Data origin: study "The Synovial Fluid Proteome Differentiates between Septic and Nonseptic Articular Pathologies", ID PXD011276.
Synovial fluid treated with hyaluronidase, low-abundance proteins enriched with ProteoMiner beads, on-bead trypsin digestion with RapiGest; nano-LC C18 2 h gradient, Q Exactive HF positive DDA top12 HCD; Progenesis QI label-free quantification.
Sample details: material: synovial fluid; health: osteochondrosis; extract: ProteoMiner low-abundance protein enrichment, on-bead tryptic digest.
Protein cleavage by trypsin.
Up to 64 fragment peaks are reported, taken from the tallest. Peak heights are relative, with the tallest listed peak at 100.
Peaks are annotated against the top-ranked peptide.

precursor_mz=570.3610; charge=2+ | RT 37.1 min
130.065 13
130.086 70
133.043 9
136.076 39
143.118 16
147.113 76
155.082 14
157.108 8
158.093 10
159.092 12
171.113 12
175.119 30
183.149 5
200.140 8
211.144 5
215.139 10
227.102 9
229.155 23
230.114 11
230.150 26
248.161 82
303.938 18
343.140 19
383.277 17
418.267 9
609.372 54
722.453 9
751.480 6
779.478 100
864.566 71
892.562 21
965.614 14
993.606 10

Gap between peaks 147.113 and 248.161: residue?
That is a gap of 101.048, so it matches threonine (T) (residue mass 101.048).

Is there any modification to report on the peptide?
No reportable modification.

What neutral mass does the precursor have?
Taking the proton mass 1.00728 off the m/z and then multiplying by 2 gives 1138.707 Da.

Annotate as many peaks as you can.
ion	m/z
y1 +K	147.113
y2 +T	248.161
y4 +GI	418.267
b3 +RIL	383.277
b5 +PE	609.372
b6 +L	722.453
b7 +G	779.478
b8 +I	892.562
b9 +T	993.606
y1-NH3	130.086
y2-H2O	230.150
a7	751.480
a8	864.566
a9	965.614
int LG-CO	143.118
int LG	171.113
int LP-CO	183.149
int LP	211.144
int IT	215.139
int PE	227.102

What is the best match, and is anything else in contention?
1. RILPELGITK (0.99)

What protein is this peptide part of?
Serpin family A member 1 (SERPINA1, A0A5F5PRE7), residues 328 to 337.